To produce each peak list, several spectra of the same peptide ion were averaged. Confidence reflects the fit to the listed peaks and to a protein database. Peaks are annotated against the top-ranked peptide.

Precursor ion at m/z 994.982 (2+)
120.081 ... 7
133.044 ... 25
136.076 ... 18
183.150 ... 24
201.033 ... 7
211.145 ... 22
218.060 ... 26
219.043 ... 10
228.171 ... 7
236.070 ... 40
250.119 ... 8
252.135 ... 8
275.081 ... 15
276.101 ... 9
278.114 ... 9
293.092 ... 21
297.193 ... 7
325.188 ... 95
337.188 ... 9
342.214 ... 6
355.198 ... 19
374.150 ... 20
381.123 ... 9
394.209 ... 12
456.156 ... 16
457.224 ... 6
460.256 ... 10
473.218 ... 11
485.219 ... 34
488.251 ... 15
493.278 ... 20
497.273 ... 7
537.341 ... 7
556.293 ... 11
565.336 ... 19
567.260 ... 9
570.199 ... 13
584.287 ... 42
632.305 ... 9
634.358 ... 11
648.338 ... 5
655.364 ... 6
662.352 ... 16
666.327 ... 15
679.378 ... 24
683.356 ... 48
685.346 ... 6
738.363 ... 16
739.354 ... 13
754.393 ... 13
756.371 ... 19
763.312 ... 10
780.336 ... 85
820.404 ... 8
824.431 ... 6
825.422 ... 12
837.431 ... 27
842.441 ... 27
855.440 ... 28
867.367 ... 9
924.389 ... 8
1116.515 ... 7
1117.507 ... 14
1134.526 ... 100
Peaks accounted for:
133.044 imm C(cam)
136.076 imm Y
218.060 y2-H2O
236.070 y2
252.135 b3-H2O
275.081 y3-H2O
293.092 y3
325.188 internal PLN
355.198 internal PLGS
374.150 internal NC[+57.0215]V
381.123 internal YGC[+57.0215]
456.156 y4
473.218 internal NC[+57.0215]VV
485.219 internal PLNC[+57.0215]
488.251 internal PLNY
497.273 b5
565.336 internal PLGSPL
570.199 y5
584.287 internal PLNC[+57.0215]V
683.356 internal PLNC[+57.0215]VV
738.363 b7-H2O
756.371 b7
763.312 y7-NH3
780.336 y7
837.431 b8-H2O
855.440 b8
867.367 y8
924.389 y9
1116.515 y11-H2O
1117.507 y11-NH3
1134.526 y11
Proposed peptide: ATPLNC[+57.0215]VVPLGSPLNYGC[+57.0215]G (almost certain, 99%)
Bonds covered: 10 of 18
Source protein: Keratin-associated protein 7-1 (KRTAP7-1, Q8IUC3)
Order not fixed by the main ion series: A1-N5, C6-V7, P9-L10, P13-L14, C18-G19

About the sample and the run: The sample analysed here came from Homo sapiens. Which fragmentation method? HCD.